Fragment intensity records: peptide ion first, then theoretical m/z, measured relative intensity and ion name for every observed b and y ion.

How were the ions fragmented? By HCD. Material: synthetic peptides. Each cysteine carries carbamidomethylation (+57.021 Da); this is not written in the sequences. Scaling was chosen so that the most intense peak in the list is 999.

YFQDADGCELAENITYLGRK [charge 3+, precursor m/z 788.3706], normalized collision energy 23
m=311.139 h=330 (b2)
m=360.235 h=20 (y3)
m=369.219 h=20 (y6 2+)
m=439.198 h=150 (b3)
m=547.304 h=20 (y9 2+)
m=554.225 h=90 (b4)
m=582.822 h=50 (y10 2+)
m=625.262 h=60 (b5)
m=636.383 h=20 (y5)
m=639.364 h=30 (y11 2+)
m=703.886 h=40 (y12 2+)
m=737.430 h=60 (y6)
m=740.289 h=50 (b6)
m=783.901 h=50 (y13 2+)
m=812.412 h=270 (y14 2+)
m=869.925 h=320 (y15 2+)
m=905.444 h=290 (y16 2+)
m=962.957 h=789 (y17 2+)
m=1026.986 h=999 (y18 2+)
m=1100.521 h=100 (y19 2+)
m=1164.637 h=10 (y10)

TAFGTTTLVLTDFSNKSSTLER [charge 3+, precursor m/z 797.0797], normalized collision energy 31
m=173.092 h=999 (b2)
m=175.119 h=388 (y1)
m=304.162 h=71 (y2)
m=320.160 h=153 (b3)
m=377.182 h=94 (b4)
m=417.246 h=71 (y3)
m=511.267 h=94 (y9 2+)
m=518.293 h=94 (y4)
m=584.801 h=223 (y10 2+)
m=605.325 h=188 (y5)
m=642.315 h=141 (y11 2+)
m=692.357 h=576 (y6)
m=692.839 h=447 (y12 2+)
m=749.381 h=846 (y13 2+)
m=798.915 h=740 (y14 2+)
m=820.452 h=141 (y7)
m=855.457 h=482 (y15 2+)
m=905.981 h=482 (y16 2+)
m=934.495 h=223 (y8)
m=956.505 h=435 (y17 2+)
m=1007.029 h=212 (y18 2+)
m=1021.527 h=411 (y9)
m=1035.539 h=646 (y19 2+)
m=1109.073 h=353 (y20 2+)
m=1168.596 h=400 (y10)
m=1283.623 h=388 (y11)
m=1368.705 h=59 (b13)
m=1384.670 h=717 (y12)
m=1497.754 h=740 (y13)
m=1596.823 h=294 (y14)
m=1709.907 h=94 (y15)

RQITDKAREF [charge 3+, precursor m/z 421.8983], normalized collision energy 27
m=166.086 h=120 (y1)
m=226.119 h=130 (y3 2+)
m=250.153 h=110 (b4 2+)
m=285.167 h=300 (b2)
m=325.685 h=290 (y5 2+)
m=383.198 h=90 (y6 2+)
m=398.251 h=420 (b3)
m=433.722 h=70 (y7 2+)
m=451.230 h=140 (y3)
m=485.283 h=40 (b8 2+)
m=499.299 h=190 (b4)
m=522.267 h=999 (y4)
m=549.804 h=60 (b9 2+)
m=554.293 h=20 (y9 2+)
m=614.326 h=609 (b5)
m=650.362 h=250 (y5)
m=742.421 h=20 (b6)
m=765.389 h=300 (y6)
m=866.437 h=90 (y7)

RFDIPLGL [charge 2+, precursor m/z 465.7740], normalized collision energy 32
m=132.102 h=310 (y1)
m=189.123 h=420 (y2)
m=302.207 h=10 (y3)
m=304.177 h=10 (b2)
m=315.174 h=50 (b5 2+)
m=399.260 h=80 (y4)
m=419.204 h=589 (b3)
m=532.288 h=999 (b4)
m=629.341 h=70 (b5)
m=742.425 h=390 (b6)
m=799.446 h=280 (b7)

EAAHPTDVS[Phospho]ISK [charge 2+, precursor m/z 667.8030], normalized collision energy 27
m=147.113 h=170 (y1)
m=201.087 h=40 (b2)
m=234.145 h=360 (y2)
m=272.124 h=30 (b3)
m=347.229 h=80 (y3)
m=409.183 h=999 (b4)
m=506.236 h=30 (b5)
m=514.227 h=50 (y4)
m=532.245 h=150 (y9 2+)
m=567.763 h=90 (y10 2+)
m=603.282 h=60 (y11 2+)
m=613.296 h=50 (y5)
m=722.310 h=230 (b7)
m=821.379 h=70 (b8)
m=926.423 h=559 (y8)
m=1063.482 h=30 (y9)

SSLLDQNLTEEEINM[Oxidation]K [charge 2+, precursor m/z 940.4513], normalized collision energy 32
m=147.113 h=109 (y1)
m=175.071 h=145 (b2)
m=288.155 h=854 (b3)
m=294.148 h=345 (y2)
m=401.239 h=218 (b4)
m=408.191 h=999 (y3)
m=516.266 h=182 (b5)
m=521.275 h=400 (y4)
m=644.325 h=91 (b6)
m=650.318 h=345 (y5)
m=758.368 h=109 (b7)
m=779.360 h=345 (y6)
m=871.452 h=127 (b8)
m=908.403 h=345 (y7)
m=1009.451 h=836 (y8)
m=1122.535 h=345 (y9)
m=1236.578 h=381 (y10)
m=1359.627 h=36 (b12)
m=1364.636 h=145 (y11)
m=1472.712 h=18 (b13)
m=1479.663 h=345 (y12)
m=1592.747 h=73 (y13)

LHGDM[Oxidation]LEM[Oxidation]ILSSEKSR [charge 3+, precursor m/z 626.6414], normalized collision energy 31
m=175.119 h=140 (y1)
m=251.150 h=420 (b2)
m=262.151 h=40 (y2)
m=347.180 h=130 (y6 2+)
m=390.246 h=30 (y3)
m=403.722 h=130 (y7 2+)
m=406.684 h=90 (b7 2+)
m=480.202 h=260 (b8 2+)
m=519.289 h=50 (y4)
m=533.782 h=40 (y9 2+)
m=570.234 h=50 (b5)
m=598.303 h=60 (y10 2+)
m=606.321 h=280 (y5)
m=683.318 h=110 (b6)
m=693.353 h=999 (y6)
m=806.437 h=509 (y7)
m=812.361 h=160 (b7)
m=814.387 h=250 (y14 2+)
m=919.521 h=160 (y8)
m=959.396 h=200 (b8)
m=1066.556 h=50 (y9)
m=1072.480 h=100 (b9)

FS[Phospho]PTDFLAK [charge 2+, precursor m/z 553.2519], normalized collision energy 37
m=147.113 h=999 (y1)
m=218.150 h=679 (y2)
m=315.074 h=220 (b2)
m=331.234 h=300 (y3)
m=396.219 h=200 (y7 2+)
m=478.302 h=529 (y4)
m=593.329 h=390 (y5)
m=694.377 h=779 (y6)
m=791.430 h=599 (y7)

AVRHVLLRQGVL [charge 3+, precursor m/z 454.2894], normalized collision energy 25
m=132.102 h=230 (y1)
m=232.640 h=40 (b4 2+)
m=282.174 h=110 (b5 2+)
m=327.214 h=20 (b3)
m=338.716 h=120 (b6 2+)
m=395.258 h=20 (b7 2+)
m=399.763 h=10 (y7 2+)
m=449.298 h=20 (y8 2+)
m=464.273 h=210 (b4)
m=473.309 h=40 (b8 2+)
m=537.338 h=20 (b9 2+)
m=563.341 h=130 (b5)
m=565.849 h=410 (b10 2+)
m=572.352 h=70 (y5)
m=595.878 h=40 (y10 2+)
m=615.383 h=999 (b11 2+)
m=645.412 h=20 (y11 2+)
m=676.425 h=20 (b6)
m=685.436 h=250 (y6)
m=798.520 h=170 (y7)
m=897.588 h=10 (y8)

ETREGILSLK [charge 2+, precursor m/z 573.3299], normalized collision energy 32
m=147.113 h=999 (y1)
m=231.098 h=10 (b2)
m=260.197 h=599 (y2)
m=343.677 h=10 (b6 2+)
m=347.229 h=430 (y3)
m=387.199 h=60 (b3)
m=400.219 h=60 (b7 2+)
m=443.735 h=90 (b8 2+)
m=458.285 h=20 (y8 2+)
m=460.313 h=190 (y4)
m=508.809 h=889 (y9 2+)
m=516.241 h=40 (b4)
m=630.419 h=60 (y6)
m=686.347 h=380 (b6)
m=759.461 h=60 (y7)
m=799.431 h=460 (b7)
m=886.463 h=879 (b8)
m=999.547 h=529 (b9)

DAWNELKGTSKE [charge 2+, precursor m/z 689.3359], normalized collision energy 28
m=148.060 h=125 (y1)
m=187.071 h=187 (b2)
m=276.155 h=312 (y2)
m=363.187 h=250 (y3)
m=373.151 h=375 (b3)
m=464.235 h=62 (y4)
m=487.194 h=187 (b4)
m=503.264 h=250 (y9 2+)
m=521.257 h=624 (y5)
m=596.304 h=999 (y10 2+)
m=615.809 h=62 (b11 2+)
m=616.236 h=375 (b5)
m=631.822 h=437 (y11 2+)
m=649.352 h=437 (y6)
m=729.320 h=125 (b6)
m=762.436 h=437 (y7)
m=891.478 h=312 (y8)
m=1005.521 h=749 (y9)
m=1015.484 h=125 (b9)
m=1102.516 h=62 (b10)
m=1191.600 h=125 (y10)